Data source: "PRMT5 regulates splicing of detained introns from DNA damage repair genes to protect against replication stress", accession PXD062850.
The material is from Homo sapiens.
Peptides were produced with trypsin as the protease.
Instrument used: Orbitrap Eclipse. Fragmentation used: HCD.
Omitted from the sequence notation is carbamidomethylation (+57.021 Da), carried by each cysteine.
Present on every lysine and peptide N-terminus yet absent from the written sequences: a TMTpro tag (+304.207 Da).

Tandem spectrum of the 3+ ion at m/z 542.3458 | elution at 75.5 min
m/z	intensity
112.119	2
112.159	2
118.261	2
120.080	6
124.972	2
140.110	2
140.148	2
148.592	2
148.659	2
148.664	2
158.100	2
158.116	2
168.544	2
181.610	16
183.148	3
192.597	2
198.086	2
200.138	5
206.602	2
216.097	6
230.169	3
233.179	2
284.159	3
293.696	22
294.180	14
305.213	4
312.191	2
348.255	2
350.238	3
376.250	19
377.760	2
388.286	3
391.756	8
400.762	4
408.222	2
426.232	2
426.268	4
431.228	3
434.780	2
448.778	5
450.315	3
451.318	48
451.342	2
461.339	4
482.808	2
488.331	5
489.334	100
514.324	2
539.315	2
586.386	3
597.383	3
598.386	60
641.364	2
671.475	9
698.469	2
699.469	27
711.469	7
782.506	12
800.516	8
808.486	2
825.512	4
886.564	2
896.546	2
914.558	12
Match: ALPLTNLFK
Conf.: 99%
Alternatives: none
Calculated monoisotopic mass: 1624.0209 Da
Precursor error: -3.3 ppm
Explained intensity: 73%
Bonds covered: 8 of 8
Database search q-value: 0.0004
Observed mass: 1624.016 Da
Cleavage: one end was not made by the enzyme
Stretches of unproven order: none
Fragment matches: y1 at 451.32 | y2 at 598.39 | y3 at 711.47 | y4 at 825.51 | b1 at 376.25 | b2 at 489.33 | b3 at 586.39 | b4 at 699.47 | b5 at 800.52 | b6 at 914.56 | y4-NH3 at 808.49 | b5-H2O at 782.51 | b6-H2O at 896.55 | a1 at 348.26 | a2 at 461.34 | a4 at 671.48 | a6 at 886.56 | int TN-H2O at 198.09 | int TN at 216.10 | int PLT-H2O at 294.18 | int PLT at 312.19 | int PLTN at 426.23 | int PLTNL at 539.32 | imm(F) at 120.08 | intact tag at 305.21